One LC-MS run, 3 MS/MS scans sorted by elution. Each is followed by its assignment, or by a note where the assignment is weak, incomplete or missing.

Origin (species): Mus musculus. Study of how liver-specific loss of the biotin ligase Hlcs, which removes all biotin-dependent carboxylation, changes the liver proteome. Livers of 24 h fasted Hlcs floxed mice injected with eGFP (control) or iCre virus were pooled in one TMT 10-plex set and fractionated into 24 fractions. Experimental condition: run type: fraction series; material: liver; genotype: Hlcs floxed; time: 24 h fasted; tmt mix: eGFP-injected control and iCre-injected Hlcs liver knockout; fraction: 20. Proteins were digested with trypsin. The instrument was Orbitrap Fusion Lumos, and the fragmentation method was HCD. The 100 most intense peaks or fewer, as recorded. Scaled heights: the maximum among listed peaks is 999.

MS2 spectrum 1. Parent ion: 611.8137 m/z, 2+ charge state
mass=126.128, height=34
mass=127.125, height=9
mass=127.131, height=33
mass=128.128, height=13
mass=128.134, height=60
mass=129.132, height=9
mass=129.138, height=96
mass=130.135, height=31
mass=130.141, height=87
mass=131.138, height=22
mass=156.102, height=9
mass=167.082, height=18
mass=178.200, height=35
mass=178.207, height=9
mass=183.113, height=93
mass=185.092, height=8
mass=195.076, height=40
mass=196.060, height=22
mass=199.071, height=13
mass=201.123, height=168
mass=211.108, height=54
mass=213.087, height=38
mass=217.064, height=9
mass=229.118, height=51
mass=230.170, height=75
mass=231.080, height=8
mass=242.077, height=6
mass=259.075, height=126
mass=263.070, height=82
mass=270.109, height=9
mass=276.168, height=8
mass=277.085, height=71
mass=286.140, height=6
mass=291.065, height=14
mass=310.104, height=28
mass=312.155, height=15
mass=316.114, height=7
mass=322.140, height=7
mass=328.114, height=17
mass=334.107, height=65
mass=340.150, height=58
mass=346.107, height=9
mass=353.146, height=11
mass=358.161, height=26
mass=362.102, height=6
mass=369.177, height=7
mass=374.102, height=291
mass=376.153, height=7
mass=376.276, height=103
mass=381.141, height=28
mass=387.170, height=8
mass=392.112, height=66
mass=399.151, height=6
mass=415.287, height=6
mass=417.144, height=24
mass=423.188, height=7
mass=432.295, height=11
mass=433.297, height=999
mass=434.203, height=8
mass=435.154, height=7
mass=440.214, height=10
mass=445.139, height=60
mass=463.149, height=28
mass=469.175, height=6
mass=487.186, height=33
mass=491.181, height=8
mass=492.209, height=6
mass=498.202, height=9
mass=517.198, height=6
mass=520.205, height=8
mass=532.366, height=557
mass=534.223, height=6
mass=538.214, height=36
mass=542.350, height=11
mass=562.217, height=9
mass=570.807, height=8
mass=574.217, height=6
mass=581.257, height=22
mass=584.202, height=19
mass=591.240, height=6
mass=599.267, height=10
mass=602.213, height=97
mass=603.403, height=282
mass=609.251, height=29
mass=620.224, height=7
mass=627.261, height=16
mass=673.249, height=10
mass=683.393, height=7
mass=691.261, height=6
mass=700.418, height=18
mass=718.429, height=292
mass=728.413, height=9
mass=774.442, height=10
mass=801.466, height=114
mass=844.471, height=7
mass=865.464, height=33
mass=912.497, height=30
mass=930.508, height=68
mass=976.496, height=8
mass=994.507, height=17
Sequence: EVEM[+15.9949]DAVGK[+229.1629], probability 0.99
Identified fragments:
126.128	tag reporter
127.125	tag reporter
127.131	tag reporter
128.128	tag reporter
128.134	tag reporter
129.132	tag reporter
129.138	tag reporter
130.135	tag reporter
130.141	tag reporter
131.138	tag reporter
201.123	a_2
211.108	b_2-H2O
229.118	b_2
230.170	whole tag
259.075	internal EM[+15.9949]-H2O
263.070	internal M[+15.9949]D
277.085	internal EM[+15.9949]
286.140	internal DAV
334.107	internal M[+15.9949]DA
340.150	b_3-H2O
358.161	b_3
374.102	internal EM[+15.9949]D-H2O
376.153	internal VEM[+15.9949]
376.276	y_1
392.112	internal EM[+15.9949]D
415.287	y_2-H2O
433.297	y_2
463.149	internal EM[+15.9949]DA
487.186	b_4-H2O
491.181	internal VEM[+15.9949]D
532.366	y_3
602.213	b_5-H2O
603.403	y_4
620.224	b_5
627.261	b_6-CH4SO
673.249	b_6-H2O
691.261	b_6
700.418	y_5-H2O
718.429	y_5
801.466	y_6-CH4SO
865.464	y_6
930.508	y_7-CH4SO
976.496	y_7-H2O
994.507	y_7

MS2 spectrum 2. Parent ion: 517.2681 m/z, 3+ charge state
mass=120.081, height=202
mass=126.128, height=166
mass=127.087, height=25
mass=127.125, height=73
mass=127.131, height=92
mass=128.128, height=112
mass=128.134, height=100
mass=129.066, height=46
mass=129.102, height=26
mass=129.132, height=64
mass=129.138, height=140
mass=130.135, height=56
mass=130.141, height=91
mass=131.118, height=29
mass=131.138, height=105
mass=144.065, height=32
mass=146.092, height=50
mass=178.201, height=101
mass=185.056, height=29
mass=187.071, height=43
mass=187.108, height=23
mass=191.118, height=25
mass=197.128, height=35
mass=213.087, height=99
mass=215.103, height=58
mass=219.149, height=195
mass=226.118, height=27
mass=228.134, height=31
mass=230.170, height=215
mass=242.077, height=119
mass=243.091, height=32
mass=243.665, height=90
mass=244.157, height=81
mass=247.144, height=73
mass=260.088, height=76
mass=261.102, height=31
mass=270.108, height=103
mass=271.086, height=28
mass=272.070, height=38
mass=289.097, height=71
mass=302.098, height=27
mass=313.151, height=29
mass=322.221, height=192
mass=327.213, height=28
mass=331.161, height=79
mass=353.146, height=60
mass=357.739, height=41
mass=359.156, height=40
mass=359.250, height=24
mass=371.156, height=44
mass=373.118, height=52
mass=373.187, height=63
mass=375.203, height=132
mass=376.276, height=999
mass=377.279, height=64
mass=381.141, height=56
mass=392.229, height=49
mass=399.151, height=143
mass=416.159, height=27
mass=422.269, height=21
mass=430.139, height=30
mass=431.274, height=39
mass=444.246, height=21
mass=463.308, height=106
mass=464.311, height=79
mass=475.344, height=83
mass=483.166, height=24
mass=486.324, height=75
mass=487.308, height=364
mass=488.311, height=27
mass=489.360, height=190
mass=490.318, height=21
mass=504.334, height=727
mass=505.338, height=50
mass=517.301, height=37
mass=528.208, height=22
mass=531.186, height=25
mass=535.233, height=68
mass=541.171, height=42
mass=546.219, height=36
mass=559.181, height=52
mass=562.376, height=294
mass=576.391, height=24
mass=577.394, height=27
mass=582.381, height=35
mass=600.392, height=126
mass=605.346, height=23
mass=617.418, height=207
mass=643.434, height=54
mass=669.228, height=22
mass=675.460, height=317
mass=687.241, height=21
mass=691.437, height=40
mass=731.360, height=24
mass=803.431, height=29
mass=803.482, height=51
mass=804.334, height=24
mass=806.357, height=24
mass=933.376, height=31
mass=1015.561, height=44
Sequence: FVQC[+57.0215]PDGELQK[+229.1629], probability 0.99
Identified fragments:
120.081	immonium F
126.128	tag reporter
127.125	tag reporter
127.131	tag reporter
128.128	tag reporter
128.134	tag reporter
129.132	tag reporter
129.138	tag reporter
130.135	tag reporter
130.141	tag reporter
131.138	tag reporter
187.071	internal GE
213.087	internal PD
219.149	a_2
228.134	internal VQ
230.170	whole tag
244.157	y_2-NH3²⁺
247.144	b_2
261.102	internal QC[+57.0215]-CO
270.108	internal PDG
289.097	internal QC[+57.0215]
302.098	internal DGE
359.250	y_1-NH3
373.118	internal C[+57.0215]PD
375.203	b_3
376.276	y_1
377.279	y_1 13C
399.151	internal PDGE
430.139	internal C[+57.0215]PDG
486.324	y_2-H2O
487.308	y_2-NH3
488.311	y_2-NH3 13C
504.334	y_2
505.338	y_2 13C
535.233	b_4
600.392	y_3-NH3
617.418	y_3
803.482	y_5
804.334	b_7
933.376	b_8
1015.561	y_7

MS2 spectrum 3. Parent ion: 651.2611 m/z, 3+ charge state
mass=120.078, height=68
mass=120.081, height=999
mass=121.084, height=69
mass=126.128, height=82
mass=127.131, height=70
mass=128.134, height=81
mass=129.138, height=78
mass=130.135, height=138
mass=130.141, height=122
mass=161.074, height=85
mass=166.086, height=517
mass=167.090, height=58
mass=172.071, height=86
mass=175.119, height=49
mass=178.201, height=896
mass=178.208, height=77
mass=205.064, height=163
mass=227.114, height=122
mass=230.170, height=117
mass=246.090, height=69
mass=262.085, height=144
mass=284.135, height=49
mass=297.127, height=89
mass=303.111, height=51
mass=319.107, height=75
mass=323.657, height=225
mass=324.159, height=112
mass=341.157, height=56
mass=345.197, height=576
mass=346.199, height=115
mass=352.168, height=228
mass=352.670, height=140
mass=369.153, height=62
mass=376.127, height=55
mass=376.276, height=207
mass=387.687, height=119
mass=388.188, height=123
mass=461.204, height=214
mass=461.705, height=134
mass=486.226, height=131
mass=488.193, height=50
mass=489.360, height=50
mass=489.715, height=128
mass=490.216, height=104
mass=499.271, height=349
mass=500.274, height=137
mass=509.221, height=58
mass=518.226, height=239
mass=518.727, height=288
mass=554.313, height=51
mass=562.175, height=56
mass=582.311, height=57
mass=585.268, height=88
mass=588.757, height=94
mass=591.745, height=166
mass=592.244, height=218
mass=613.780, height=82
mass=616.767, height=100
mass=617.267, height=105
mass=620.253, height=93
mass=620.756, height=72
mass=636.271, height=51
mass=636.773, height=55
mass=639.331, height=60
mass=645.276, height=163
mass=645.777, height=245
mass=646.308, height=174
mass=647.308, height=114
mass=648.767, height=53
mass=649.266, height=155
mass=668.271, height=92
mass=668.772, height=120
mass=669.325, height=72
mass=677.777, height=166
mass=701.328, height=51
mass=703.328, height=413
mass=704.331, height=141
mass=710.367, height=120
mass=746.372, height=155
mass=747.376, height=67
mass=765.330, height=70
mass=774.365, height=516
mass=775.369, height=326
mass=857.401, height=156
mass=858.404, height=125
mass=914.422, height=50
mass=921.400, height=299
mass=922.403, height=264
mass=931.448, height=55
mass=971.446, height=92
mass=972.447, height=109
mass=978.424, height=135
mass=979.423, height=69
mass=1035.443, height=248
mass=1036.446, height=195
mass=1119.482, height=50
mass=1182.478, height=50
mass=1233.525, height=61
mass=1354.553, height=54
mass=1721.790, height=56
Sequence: [+229.1629]-DPGM[+31.9898]GAMGGM[+15.9949]GGGMGGGMF, probability 0.25 or [+229.1629]-DPGMGAM[+31.9898]GGM[+15.9949]GGGMGGGMF, probability 0.15 or anything else, probability 0.60
Same sequence; the site is what is uncertain.
Identified fragments, assuming the first:
120.081	immonium F
121.084	immonium F 13C
126.128	tag reporter
127.131	tag reporter
128.134	tag reporter
129.138	tag reporter
130.135	tag reporter
130.141	tag reporter
166.086	y_1
167.090	y_1 13C
172.071	internal GGG
230.170	whole tag
246.090	internal MGG
262.085	internal GGM[+15.9949]
297.127	y_2
303.111	internal GGGM
319.107	internal GGM[+15.9949]G
345.197	b_1
346.199	b_1 13C
499.271	b_3
500.274	b_3 13C
921.400	b_7
922.403	b_7 13C
978.424	b_8
979.423	b_8 13C
1035.443	b_9
1036.446	b_9 13C
1182.478	b_10